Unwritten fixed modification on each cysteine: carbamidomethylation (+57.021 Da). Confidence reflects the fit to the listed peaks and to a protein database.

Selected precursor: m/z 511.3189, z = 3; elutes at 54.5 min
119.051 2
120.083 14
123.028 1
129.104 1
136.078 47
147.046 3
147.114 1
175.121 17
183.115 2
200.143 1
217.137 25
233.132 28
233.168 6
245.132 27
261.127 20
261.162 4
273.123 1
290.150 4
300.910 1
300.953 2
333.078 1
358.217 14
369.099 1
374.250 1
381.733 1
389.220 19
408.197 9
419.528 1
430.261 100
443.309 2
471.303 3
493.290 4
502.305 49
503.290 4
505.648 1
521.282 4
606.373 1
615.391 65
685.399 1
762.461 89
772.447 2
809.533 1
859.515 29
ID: QVEGPVILHVLTVK [60%]
Observed mass: 1530.935 Da
Fragment matches: 129.104 = y1-H2O | 147.114 = y1 | 200.143 = a2 | 809.533 = y7

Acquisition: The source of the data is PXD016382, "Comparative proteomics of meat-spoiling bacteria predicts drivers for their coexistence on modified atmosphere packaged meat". Conditions of this sample: material: bacterial cells; medium: meat simulation medium; time: exponential growth phase. Enzyme: trypsin. Which instrument and fragmentation? Q Exactive HF-X and HCD.